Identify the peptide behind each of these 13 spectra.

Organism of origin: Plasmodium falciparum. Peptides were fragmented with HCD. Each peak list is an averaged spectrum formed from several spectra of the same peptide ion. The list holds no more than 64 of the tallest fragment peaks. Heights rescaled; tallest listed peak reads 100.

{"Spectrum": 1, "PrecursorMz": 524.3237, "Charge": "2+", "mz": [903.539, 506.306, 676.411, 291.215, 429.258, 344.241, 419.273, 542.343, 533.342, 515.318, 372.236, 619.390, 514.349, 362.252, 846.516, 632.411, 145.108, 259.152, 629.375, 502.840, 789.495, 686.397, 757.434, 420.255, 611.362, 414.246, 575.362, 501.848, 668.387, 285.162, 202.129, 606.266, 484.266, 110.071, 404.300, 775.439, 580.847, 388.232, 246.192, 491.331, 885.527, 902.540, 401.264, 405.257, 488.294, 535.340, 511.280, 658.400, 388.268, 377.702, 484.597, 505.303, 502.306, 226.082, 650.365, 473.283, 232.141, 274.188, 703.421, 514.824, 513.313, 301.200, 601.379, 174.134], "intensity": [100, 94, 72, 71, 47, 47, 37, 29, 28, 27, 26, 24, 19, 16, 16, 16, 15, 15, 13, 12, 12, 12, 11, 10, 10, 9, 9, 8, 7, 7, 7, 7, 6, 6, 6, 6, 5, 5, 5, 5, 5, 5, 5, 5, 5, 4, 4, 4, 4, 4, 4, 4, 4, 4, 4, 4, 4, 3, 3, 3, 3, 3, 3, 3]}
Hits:
#1 (+144.10)-GGLGLSGAK(+144.10): 99%
Formula: C40[13C]6H82N12[15N]2O13
Bond coverage: 8 of 8
Residues the ladder does not order: none
Fragment ions: 145.11: tag ion, 174.13: a1, 202.13: b1, 259.15: b2, 274.19: y1-NH3, 291.22: y1, 344.24: a3, 362.25: y2, 372.24: b3, 401.26: y3-H2O, 419.27: y3, 429.26: b4, 488.29: y4-H2O, 506.31: y4, 514.35: a5, 515.32: parent-H2O++, 542.34: b5, 601.38: y5-H2O, 611.36: b6-H2O, 619.39: y5, 629.38: b6, 658.40: y6-H2O, 668.39: b7-H2O, 676.41: y6, 686.40: b7, 757.43: b8, 789.50: y7, 846.52: y8

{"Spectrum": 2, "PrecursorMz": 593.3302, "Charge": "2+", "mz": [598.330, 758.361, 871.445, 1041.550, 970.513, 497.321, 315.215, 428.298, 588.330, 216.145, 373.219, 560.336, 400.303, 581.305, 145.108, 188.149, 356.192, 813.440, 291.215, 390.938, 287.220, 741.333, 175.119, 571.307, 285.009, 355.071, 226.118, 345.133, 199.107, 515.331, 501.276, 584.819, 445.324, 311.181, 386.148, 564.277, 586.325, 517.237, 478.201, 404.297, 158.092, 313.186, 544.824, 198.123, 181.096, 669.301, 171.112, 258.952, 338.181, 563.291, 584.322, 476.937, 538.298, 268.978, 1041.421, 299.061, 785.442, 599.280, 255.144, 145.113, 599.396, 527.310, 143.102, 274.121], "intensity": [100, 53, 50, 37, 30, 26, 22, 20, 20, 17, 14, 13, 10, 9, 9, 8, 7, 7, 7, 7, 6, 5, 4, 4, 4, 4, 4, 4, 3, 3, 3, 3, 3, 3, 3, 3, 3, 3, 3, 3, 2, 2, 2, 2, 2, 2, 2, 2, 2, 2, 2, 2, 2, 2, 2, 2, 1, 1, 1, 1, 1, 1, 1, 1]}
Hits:
#1 (+144.10)-AVLC(+57.02)PQPTR: 99%
Formula: C48[13C]3H88N15[15N]O14S
Bond coverage: 7 of 8
Residues the ladder does not order: P7-T8
Fragment ions: 145.11: tag ion, 158.09: y1-NH3, 171.11: int. PT-CO, 175.12: y1, 181.10: int. PT-H2O, 188.15: a1, 198.12: int. PQ-CO, 199.11: int. PT, 216.15: b1, 226.12: int. PQ, 274.12: int. LC(+57.02), 287.22: a2, 315.22: b2, 356.19: y3-NH3, 373.22: y3, 386.15: int. C(+57.02)PQ, 400.30: a3, 428.30: b3, 501.28: y4, 560.34: a4, 581.31: y5-NH3, 584.32: parent-H2O++, 584.82: parent-NH3++, 588.33: b4, 598.33: y5, 741.33: y6-NH3, 758.36: y6, 785.44: a6, 813.44: b6, 871.45: y7, 970.51: y8

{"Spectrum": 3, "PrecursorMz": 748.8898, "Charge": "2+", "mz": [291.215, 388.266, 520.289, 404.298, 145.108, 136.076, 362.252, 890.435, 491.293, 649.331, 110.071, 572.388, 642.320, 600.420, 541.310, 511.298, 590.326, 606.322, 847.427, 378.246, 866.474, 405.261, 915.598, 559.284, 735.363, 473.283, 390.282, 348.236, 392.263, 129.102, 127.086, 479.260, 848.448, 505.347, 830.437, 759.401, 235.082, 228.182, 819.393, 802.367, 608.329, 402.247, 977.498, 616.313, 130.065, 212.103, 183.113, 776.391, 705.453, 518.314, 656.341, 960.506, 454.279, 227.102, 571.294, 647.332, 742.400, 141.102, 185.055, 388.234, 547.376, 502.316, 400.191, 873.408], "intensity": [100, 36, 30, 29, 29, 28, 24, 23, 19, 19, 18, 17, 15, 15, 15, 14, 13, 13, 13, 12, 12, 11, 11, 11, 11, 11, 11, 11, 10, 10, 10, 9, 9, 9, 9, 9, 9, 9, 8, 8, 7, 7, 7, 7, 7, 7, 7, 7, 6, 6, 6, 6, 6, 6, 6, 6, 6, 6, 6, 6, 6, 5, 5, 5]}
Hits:
#1 (+144.10)-FLDELEDEAK(+144.10): 99%
Formula: C61[13C]6H105N13[15N]2O23
Bond coverage: 8 of 9
Residues the ladder does not order: F1-L2
Fragment ions: 145.11: tag ion, 291.22: y1, 362.25: y2, 405.26: b2, 473.28: y3-H2O, 491.29: y3, 520.29: b3, 606.32: y4, 649.33: b4, 735.36: y5, 830.44: y6-H2O, 848.45: y6, 977.50: y7

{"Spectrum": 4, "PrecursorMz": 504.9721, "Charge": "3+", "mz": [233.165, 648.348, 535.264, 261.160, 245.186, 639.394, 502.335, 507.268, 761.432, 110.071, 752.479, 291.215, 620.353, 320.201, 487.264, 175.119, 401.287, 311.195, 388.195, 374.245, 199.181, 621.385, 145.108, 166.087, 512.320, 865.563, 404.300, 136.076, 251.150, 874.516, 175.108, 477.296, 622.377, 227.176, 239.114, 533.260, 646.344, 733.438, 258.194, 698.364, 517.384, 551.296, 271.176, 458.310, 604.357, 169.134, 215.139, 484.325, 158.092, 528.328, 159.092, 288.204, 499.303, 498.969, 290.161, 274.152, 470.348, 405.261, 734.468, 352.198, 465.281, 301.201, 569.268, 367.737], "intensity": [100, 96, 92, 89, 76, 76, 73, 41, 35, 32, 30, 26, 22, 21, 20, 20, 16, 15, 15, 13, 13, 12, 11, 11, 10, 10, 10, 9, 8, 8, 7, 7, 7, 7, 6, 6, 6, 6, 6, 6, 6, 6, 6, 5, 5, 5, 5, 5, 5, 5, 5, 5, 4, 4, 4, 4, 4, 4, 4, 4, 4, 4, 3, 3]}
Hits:
#1 (+144.10)-EGGFLLLHTLLR: 99%
Formula: C68[13C]3H117N18[15N]O17
Bond coverage: 10 of 11
Residues the ladder does not order: none
Fragment ions: 110.07: immonium H, 145.11: tag ion, 158.09: y1-NH3, 175.12: y1, 199.18: int. LL-CO, 215.14: int. TL, 227.18: int. LL, 233.17: int. FL-CO, 239.11: int. HT, 251.15: int. LH, 261.16: int. FL, 271.18: y2-NH3, 274.15: b1, 288.20: y2, 311.20: y5-H2O++, 320.20: y5++, 352.20: int. LHT, 367.74: y6-H2O++, 374.25: int. FLL, 388.20: b3, 401.29: y3, 465.28: int. LLHT, 484.33: y4-H2O, 498.97: parent-H2O+++, 499.30: parent-H2O+++ M+1, 502.34: y4, 507.27: a4, 535.26: b4, 604.36: b10-H2O++, 620.35: a5, 621.39: y5-H2O, 622.38: y5-H2O M+1, 639.39: y5, 648.35: b5, 733.44: a6, 734.47: y6-H2O, 752.48: y6, 761.43: b6, 865.56: y7, 874.52: b7

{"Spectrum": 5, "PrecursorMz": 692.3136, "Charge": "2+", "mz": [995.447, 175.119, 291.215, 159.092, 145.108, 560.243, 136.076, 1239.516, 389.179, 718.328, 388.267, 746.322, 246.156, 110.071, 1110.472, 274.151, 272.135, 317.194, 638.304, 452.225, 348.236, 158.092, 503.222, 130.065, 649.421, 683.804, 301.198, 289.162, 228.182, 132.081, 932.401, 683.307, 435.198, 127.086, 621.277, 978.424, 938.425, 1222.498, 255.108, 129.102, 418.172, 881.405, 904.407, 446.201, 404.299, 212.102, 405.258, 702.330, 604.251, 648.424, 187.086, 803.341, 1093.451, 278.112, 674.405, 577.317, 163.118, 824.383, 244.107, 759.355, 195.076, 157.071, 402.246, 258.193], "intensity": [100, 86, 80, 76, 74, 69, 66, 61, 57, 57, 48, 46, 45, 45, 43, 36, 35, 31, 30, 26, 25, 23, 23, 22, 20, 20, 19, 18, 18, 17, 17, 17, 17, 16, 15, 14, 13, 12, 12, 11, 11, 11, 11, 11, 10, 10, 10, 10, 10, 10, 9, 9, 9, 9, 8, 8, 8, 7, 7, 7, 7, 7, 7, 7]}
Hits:
#1 (+144.10)-EDGGGWWYNR: 99%
Formula: C60[13C]3H82N17[15N]O18
Bond coverage: 9 of 9
Residues the ladder does not order: none
Fragment ions: 136.08: immonium Y, 145.11: tag ion, 158.09: y1-NH3, 159.09: immonium W, 175.12: y1, 244.11: int. GW, 246.16: a1, 272.14: y2-NH3, 274.15: b1, 278.11: int. YN, 289.16: y2, 389.18: b2, 435.20: y3-NH3, 446.20: b3, 452.23: y3, 503.22: b4, 560.24: b5, 621.28: y4-NH3, 638.30: y4, 683.31: parent-H2O++, 683.80: parent-NH3++, 718.33: a6, 746.32: b6, 824.38: y5, 881.41: y6, 904.41: a7, 932.40: b7, 938.43: y7, 978.42: y8-NH3, 995.45: y8, 1093.45: y9-NH3, 1110.47: y9

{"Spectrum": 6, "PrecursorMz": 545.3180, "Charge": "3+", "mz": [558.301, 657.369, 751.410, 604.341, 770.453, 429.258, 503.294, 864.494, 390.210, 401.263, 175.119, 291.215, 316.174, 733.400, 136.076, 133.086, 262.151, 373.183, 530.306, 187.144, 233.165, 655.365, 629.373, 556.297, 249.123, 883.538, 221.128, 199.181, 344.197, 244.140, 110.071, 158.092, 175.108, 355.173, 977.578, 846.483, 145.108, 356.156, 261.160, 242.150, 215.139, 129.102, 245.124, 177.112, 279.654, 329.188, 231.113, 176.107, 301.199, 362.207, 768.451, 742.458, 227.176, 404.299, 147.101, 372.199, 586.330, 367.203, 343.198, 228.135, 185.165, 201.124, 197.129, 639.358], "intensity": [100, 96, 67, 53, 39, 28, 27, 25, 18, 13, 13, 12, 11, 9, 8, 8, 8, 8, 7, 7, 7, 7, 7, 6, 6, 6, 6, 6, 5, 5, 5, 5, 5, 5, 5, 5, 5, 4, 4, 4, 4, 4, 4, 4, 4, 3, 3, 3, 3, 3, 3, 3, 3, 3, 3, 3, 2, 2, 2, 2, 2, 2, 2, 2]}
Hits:
#1 (+144.10)-GNLEVLLFTIQSR: 99%
Formula: C71[13C]3H124N19[15N]O21
Bond coverage: 11 of 12
Residues the ladder does not order: G1-N2
Fragment ions: 145.11: tag ion, 158.09: y1-NH3, 175.12: y1, 187.14: int. TI-CO, 197.13: int. TI-H2O, 199.18: int. LL-CO, 215.14: int. TI, 221.13: int. FT-CO, 227.18: int. LL, 228.14: int. NL, 231.11: int. FT-H2O, 233.17: int. LF-CO, 242.15: int. IQ, 244.14: y2-H2O, 245.12: y2-NH3, 249.12: int. FT, 261.16: int. LF, 262.15: y2, 316.17: b2, 329.19: int. IQS, 343.20: int. TIQ, 344.20: int. LFT-H2O, 362.21: int. LFT, 367.20: y6-H2O++, 372.20: y3-H2O, 373.18: y3-NH3, 390.21: y3, 401.26: a3, 429.26: b3, 503.29: y4, 530.31: a4, 558.30: b4, 586.33: y5-H2O, 604.34: y5, 629.37: a5, 639.36: b5-H2O, 657.37: b5, 733.40: y6-H2O, 742.46: a6, 751.41: y6, 770.45: b6, 846.48: y7-H2O, 864.49: y7, 883.54: b7, 977.58: y8

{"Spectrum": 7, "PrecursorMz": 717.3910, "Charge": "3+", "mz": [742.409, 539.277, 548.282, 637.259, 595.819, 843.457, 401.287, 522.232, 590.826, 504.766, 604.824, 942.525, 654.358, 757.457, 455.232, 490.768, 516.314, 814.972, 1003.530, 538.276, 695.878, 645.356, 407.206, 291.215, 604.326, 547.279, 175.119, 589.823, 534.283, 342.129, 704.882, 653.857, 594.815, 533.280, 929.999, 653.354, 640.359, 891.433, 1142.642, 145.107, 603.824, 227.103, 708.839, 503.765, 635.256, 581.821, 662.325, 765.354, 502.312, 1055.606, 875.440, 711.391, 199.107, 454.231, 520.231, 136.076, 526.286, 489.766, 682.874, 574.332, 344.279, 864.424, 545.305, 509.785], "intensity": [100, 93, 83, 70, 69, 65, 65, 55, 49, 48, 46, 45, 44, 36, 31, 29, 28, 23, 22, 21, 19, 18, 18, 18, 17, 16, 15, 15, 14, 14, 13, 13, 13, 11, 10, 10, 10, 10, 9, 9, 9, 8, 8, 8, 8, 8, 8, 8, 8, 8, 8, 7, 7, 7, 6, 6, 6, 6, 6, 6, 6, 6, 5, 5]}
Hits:
#1 (+144.10)-FDDDK(+144.10)VSIVTPEDILR: 99%
Formula: C90[13C]6H156N22[15N]2O31
Bond coverage: 14 of 15
Residues the ladder does not order: none
Fragment ions: 145.11: tag ion, 175.12: y1, 199.11: int. TP, 227.10: int. PE, 342.13: int. PED, 401.29: y3, 407.21: b2, 455.23: b5++, 504.77: b6++, 516.31: y4, 522.23: b3, 539.28: b7-H2O++, 548.28: b7++, 574.33: int. DK(+144.10)VS, 595.82: b8-H2O++, 604.82: b8++, 637.26: b4, 645.36: y5, 654.36: b9++, 695.88: b10-H2O++, 704.88: b10++, 711.39: parent-H2O+++, 742.41: y6, 757.46: y12++, 814.97: y13++, 843.46: y7, 875.44: b13++, 930.00: y15++, 942.53: y8, 1055.61: y9, 1142.64: y10

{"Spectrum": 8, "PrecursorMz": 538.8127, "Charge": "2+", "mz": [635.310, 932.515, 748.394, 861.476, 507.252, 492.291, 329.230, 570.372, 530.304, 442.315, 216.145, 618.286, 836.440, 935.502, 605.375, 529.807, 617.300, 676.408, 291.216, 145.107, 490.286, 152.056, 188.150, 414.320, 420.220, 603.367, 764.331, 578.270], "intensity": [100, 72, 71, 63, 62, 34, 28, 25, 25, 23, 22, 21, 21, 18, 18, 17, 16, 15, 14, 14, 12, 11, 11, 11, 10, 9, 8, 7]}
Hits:
#1 (+144.10)-ALLQSSASR: 99%
Formula: C42[13C]3H81N14[15N]O15
Bond coverage: 5 of 8
Residues the ladder does not order: S6-R9
Fragment ions: 145.11: tag ion, 188.15: a1, 216.15: b1, 329.23: b2, 414.32: a3, 420.22: y4, 442.32: b3, 507.25: y5, 529.81: parent-H2O++, 530.30: parent-NH3++, 570.37: b4, 617.30: y6-H2O, 618.29: y6-NH3, 635.31: y6, 748.39: y7, 861.48: y8

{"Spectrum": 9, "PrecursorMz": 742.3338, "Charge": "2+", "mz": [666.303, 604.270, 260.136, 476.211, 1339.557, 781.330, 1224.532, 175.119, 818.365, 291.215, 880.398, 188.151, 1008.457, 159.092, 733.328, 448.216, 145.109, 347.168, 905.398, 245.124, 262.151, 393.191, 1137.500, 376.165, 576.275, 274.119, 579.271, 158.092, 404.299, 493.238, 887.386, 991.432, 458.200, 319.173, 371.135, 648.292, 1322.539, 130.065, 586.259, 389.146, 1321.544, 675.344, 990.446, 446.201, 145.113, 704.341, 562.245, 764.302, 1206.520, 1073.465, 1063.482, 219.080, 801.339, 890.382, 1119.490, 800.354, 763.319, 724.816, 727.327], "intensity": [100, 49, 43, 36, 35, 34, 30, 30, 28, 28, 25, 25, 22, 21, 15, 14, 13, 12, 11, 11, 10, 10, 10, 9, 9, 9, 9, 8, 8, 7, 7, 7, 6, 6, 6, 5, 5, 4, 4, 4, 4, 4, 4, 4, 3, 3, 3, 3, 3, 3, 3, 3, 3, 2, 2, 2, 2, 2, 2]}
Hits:
#1 (+144.10)-DSEQVDSWMSR: 99%
Formula: C58[13C]3H94N17[15N]O23S
Bond coverage: 10 of 10
Residues the ladder does not order: none
Fragment ions: 145.11: tag ion, 158.09: y1-NH3, 159.09: immonium W, 175.12: y1, 219.08: int. MS, 245.12: y2-NH3, 260.14: b1, 262.15: y2, 274.12: int. SW, 319.17: a2, 347.17: b2, 371.14: int. DSW-H2O, 376.17: y3-NH3, 389.15: int. DSW, 393.19: y3, 448.22: a3, 458.20: b3-H2O, 476.21: b3, 562.25: y4-NH3, 576.28: a4, 579.27: y4, 586.26: b4-H2O, 604.27: b4, 648.29: y5-H2O, 666.30: y5, 733.33: parent-H2O++, 763.32: y6-H2O, 764.30: y6-NH3, 781.33: y6, 800.35: b6-H2O, 801.34: b6-NH3, 818.37: b6, 880.40: y7, 887.39: b7-H2O, 905.40: b7, 990.45: y8-H2O, 991.43: y8-NH3, 1008.46: y8, 1073.47: b8-H2O, 1119.49: y9-H2O, 1137.50: y9, 1206.52: y10-H2O, 1224.53: y10

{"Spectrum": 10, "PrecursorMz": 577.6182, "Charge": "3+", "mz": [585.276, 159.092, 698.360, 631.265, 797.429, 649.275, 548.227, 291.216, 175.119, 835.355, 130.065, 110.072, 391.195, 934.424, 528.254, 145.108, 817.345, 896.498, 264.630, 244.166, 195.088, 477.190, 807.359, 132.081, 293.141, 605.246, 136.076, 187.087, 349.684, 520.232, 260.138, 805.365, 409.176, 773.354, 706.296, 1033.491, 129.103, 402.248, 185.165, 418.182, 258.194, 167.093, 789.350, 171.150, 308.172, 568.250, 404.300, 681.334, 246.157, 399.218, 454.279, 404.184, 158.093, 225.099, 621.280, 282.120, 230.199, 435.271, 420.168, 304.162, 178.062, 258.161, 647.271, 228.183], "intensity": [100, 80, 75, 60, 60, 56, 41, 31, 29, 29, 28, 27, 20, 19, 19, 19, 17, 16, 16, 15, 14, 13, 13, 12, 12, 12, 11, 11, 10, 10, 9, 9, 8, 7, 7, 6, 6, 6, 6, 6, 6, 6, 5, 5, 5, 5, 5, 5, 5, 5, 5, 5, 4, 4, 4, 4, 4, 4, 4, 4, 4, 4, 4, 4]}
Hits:
#1 (+144.10)-DC(+57.02)GATWVVLGHSER: 99%
Formula: C71[13C]3H115N22[15N]O23S
Bond coverage: 13 of 13
Residues the ladder does not order: none
Fragment ions: 110.07: immonium H, 145.11: tag ion, 158.09: y1-NH3, 159.09: immonium W, 167.09: int. GH-CO, 175.12: y1, 195.09: int. GH, 225.10: int. HS, 260.14: b1, 264.63: y4++, 282.12: int. GHS, 293.14: y5++, 304.16: y2, 308.17: int. LGH, 349.68: y6++, 391.20: y3, 399.22: y7++, 420.17: b2, 477.19: b3, 520.23: a4, 528.25: y4, 548.23: b4, 568.25: y5-NH3, 585.28: y5, 621.28: a5, 631.27: b5-H2O, 649.28: b5, 681.33: y6-NH3, 698.36: y6, 797.43: y7, 807.36: a6, 817.35: b6-H2O, 835.36: b6, 896.50: y8, 934.42: b7, 1033.49: b8

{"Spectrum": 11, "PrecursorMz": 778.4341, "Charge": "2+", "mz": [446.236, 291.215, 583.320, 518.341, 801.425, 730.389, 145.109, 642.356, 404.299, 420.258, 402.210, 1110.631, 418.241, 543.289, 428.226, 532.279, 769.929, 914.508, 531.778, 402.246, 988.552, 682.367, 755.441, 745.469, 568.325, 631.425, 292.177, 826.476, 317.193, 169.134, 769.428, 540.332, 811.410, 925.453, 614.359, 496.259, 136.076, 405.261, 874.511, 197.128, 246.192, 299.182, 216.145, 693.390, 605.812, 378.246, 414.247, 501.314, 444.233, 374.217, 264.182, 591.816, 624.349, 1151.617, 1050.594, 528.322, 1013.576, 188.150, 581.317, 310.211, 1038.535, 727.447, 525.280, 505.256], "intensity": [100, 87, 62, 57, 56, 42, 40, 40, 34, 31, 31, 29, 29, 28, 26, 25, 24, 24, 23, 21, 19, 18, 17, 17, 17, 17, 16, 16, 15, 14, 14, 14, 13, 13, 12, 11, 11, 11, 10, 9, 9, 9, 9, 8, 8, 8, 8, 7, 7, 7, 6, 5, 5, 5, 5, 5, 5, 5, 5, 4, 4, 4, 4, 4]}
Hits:
#1 (+144.10)-ATEPVIAFYEK(+144.10): 99%
Formula: C68[13C]6H114N14[15N]2O20
Bond coverage: 10 of 10
Residues the ladder does not order: none
Fragment ions: 136.08: immonium Y, 145.11: tag ion, 169.13: int. PV-CO, 188.15: a1, 197.13: int. PV, 216.15: b1, 291.22: y1, 299.18: b2-H2O, 310.21: int. PVI, 317.19: b2, 402.25: y2-H2O, 418.24: a3, 420.26: y2, 428.23: b3-H2O, 446.24: b3, 525.28: b4-H2O, 528.32: int. PVIAF, 543.29: b4, 583.32: y3, 614.36: a5, 624.35: b5-H2O, 642.36: b5, 727.45: a6, 730.39: y4, 755.44: b6, 769.43: parent-H2O++, 769.93: parent-H2O++ M+1, 801.43: y5, 826.48: b7, 914.51: y6, 1013.58: y7, 1110.63: y8

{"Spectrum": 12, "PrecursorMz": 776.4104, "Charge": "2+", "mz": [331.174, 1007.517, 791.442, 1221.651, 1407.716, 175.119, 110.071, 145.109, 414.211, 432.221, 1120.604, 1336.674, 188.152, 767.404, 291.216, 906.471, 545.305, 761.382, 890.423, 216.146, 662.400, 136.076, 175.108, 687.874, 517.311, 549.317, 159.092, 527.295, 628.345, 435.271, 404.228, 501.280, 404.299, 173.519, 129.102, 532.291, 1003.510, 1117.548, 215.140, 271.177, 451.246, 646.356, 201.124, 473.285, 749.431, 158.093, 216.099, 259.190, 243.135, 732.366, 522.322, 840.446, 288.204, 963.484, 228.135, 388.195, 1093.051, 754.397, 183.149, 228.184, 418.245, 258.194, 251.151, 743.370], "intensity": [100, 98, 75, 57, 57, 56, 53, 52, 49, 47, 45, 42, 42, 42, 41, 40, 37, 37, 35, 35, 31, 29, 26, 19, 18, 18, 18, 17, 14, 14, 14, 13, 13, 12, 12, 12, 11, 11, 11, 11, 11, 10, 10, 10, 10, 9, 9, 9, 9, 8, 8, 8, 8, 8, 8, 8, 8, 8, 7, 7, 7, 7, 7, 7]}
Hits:
#1 (+144.10)-ADTLTDEINFLR: 99%
Formula: C65[13C]3H110N17[15N]O23
Bond coverage: 11 of 11
Residues the ladder does not order: none
Fragment ions: 145.11: tag ion, 158.09: y1-NH3, 175.12: y1, 188.15: a1, 215.14: int. TL, 216.15: b1, 228.14: int. IN, 243.14: int. EI, 271.18: y2-NH3, 288.20: y2, 331.17: b2, 404.23: a3, 414.21: b3-H2O, 418.25: y3-NH3, 432.22: b3, 435.27: y3, 517.31: a4, 527.30: b4-H2O, 532.29: y4-NH3, 545.31: b4, 549.32: y4, 628.35: b5-H2O, 646.36: b5, 662.40: y5, 743.37: b6-H2O, 761.38: b6, 767.40: parent-H2O++, 791.44: y6, 890.42: b7, 906.47: y7, 1003.51: b8, 1007.52: y8, 1117.55: b9, 1120.60: y9, 1221.65: y10, 1336.67: y11

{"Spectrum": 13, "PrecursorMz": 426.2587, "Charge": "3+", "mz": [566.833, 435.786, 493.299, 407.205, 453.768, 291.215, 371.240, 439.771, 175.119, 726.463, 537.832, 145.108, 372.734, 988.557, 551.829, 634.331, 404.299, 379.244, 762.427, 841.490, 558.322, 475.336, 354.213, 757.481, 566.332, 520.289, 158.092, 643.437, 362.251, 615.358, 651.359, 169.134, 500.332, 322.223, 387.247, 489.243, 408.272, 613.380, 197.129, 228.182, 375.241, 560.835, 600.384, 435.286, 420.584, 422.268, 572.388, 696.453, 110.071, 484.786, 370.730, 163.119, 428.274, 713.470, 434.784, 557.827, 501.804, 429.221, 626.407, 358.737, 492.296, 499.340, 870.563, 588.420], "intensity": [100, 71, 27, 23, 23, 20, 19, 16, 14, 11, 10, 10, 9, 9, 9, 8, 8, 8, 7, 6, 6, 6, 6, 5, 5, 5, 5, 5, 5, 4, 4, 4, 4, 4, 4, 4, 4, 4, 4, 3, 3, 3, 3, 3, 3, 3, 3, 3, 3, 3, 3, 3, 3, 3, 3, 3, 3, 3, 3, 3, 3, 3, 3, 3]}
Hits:
#1 (+144.10)-FDLNK(+144.10)PVR: 99%
Formula: C53[13C]6H97N15[15N]2O14
Bond coverage: 6 of 7
Residues the ladder does not order: P6-V7
Fragment ions: 145.11: tag ion, 158.09: y1-NH3, 169.13: int. PV-CO, 175.12: y1, 197.13: int. PV, 322.22: y4++, 354.21: y3-NH3, 370.73: y5-NH3++, 371.24: y3, 379.24: y5++, 387.25: int. NK(+144.10), 407.21: b2, 420.58: parent-NH3+++, 435.79: y6++, 453.77: b5++, 484.79: y7-NH3++, 492.30: a3, 493.30: y7++, 500.33: int. LNK(+144.10), 520.29: b3, 551.83: b7++, 615.36: int. DLNK(+144.10), 626.41: y4-NH3, 634.33: b4, 643.44: y4, 757.48: y5, 870.56: y6